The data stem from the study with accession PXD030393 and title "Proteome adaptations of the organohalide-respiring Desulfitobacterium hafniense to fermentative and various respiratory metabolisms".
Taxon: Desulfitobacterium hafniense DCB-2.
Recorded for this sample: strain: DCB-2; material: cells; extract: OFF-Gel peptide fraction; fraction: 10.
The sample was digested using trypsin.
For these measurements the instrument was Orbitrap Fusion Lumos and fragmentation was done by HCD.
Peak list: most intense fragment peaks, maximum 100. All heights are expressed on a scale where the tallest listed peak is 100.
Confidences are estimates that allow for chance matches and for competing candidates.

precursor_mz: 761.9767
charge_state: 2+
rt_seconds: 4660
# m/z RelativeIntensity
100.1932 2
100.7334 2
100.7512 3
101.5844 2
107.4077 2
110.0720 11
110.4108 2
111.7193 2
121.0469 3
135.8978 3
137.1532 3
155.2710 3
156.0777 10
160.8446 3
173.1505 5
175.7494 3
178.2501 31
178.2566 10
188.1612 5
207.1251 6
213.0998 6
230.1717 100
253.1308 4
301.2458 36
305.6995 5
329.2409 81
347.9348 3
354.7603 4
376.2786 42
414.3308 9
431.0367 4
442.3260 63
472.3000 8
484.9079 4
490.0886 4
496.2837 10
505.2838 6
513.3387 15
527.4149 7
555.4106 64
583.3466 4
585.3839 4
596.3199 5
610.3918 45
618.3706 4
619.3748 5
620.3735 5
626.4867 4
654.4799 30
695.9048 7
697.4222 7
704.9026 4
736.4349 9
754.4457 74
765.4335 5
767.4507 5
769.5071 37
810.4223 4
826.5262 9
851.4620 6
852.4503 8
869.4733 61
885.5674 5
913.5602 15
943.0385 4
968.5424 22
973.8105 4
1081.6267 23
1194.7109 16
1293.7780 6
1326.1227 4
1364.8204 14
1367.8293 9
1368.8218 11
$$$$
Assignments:
- 110.0720: imm H
- 230.1717: tag ion
- 301.2458: a(1)
- 329.2409: b(1)
- 376.2786: y(1)
- 414.3308: a(2)
- 442.3260: b(2)
- 513.3387: y(2)
- 527.4149: a(3)
- 555.4106: b(3)
- 610.3918: y(3)
- 626.4867: a(4)
- 654.4799: b(4)
- 697.4222: y(4)
- 736.4349: y(5)-H2O
- 754.4457: y(5)
- 769.5071: b(5)
- 826.5262: b(6)
- 851.4620: y(6)-H2O
- 852.4503: y(6)-NH3
- 869.4733: y(6)
- 885.5674: a(7)
- 913.5602: b(7)
- 968.5424: y(7)
- 1081.6267: y(8)
- 1194.7109: y(9)
Top hit: (tmt)-VILVN(deam)GSPHK(tmt)
Estimated probability: 0.99
Alternative assignments: none
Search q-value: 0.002
Neutral mass: 1521.939 Da